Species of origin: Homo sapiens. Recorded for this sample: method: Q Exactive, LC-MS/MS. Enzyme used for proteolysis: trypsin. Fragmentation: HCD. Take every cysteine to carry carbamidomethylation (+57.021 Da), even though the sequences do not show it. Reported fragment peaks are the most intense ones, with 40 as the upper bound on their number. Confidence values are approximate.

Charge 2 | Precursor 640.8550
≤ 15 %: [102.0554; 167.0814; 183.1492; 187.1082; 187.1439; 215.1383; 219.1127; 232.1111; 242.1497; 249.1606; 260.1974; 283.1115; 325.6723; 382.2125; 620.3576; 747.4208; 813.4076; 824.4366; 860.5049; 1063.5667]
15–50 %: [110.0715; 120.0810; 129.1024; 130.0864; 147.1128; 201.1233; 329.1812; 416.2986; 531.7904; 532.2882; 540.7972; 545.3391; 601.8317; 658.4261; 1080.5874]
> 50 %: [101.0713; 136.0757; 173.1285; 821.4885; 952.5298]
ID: SLQMYLERLK - almost certain
Modified residues: none; Elemental formula: C57H97N15O16S; Theoretical neutral mass: 1279.6958 Da; Precursor error: -0.3 ppm; Intensity explained: 76%; Cleavages seen: 8 of 9; Taxon: Homo sapiens; Residues whose order the peaks leave open: S1-L2
Explained peaks:
101.0713: immonium Q
102.0554: immonium E
129.1024: y1-H2O
130.0864: y1-NH3
136.0757: immonium Y
147.1128: y1
173.1285: a2
201.1233: b2
242.1497: internal LQ
260.1974: y2
329.1812: b3
416.2986: y3
531.7904: y8-H2O++
532.2882: y8-NH3++
540.7972: y8++
545.3391: y4
658.4261: y5
821.4885: y6
952.5298: y7
1063.5667: y8-NH3
1080.5874: y8